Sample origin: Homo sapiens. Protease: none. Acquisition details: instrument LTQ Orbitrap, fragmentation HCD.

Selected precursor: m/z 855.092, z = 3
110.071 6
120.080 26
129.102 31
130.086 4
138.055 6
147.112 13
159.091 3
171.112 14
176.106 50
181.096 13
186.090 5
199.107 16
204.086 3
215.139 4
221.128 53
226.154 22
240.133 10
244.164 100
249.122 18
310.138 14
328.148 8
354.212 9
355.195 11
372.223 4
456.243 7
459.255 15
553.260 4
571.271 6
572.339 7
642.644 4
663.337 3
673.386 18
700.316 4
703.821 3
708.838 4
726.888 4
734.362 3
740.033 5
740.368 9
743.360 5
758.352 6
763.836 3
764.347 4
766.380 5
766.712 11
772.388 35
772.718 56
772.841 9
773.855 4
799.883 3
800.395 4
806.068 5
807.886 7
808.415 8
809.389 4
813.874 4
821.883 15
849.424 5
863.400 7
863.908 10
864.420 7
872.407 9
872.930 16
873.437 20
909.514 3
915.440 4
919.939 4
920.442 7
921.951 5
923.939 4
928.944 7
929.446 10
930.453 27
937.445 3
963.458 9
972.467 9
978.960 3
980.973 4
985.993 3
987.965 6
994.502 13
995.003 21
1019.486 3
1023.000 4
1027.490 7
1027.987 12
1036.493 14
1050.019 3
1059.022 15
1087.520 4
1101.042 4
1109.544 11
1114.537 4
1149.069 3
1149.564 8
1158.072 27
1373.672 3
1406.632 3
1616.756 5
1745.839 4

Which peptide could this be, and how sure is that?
{"FTPTEKDEYACRVNHVTLSQPK": 0.99}

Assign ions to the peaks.
147.112 y1, 244.164 y2, 372.223 y3, 459.255 y4, 572.339 y5, 673.386 y6, 909.514 y8, 726.888 y13++, 808.415 y14++, 930.453 y16++, 994.502 y17++, 1059.022 y18++, 1109.544 y19++, 740.033 y19+++, 1158.072 y20++, 772.388 y20+++, 806.068 y21+++, 249.122 b2, 129.102 y1-H2O, 130.086 y1-NH3, 226.154 y2-H2O, 354.212 y3-H2O, 355.195 y3-NH3, 864.420 y15-NH3++, 985.993 y17-NH3++, 1050.019 y18-H2O++, 1101.042 y19-NH3++, 1149.069 y20-H2O++, 1149.564 y20-NH3++, 1087.520 b19-H2O++, 221.128 a2, 171.112 internal TP-CO, 181.096 internal TP-H2O, 199.107 internal TP, 215.139 internal TL, 310.138 internal PTE-H2O, 328.148 internal PTE, 456.243 internal PTEK, 571.271 internal PTEKD, 700.316 internal PTEKDE, 110.071 imm. H, 120.080 imm. F, 740.368 y19+++ iso1, 772.718 y20+++ iso1, 995.003 y17++ iso1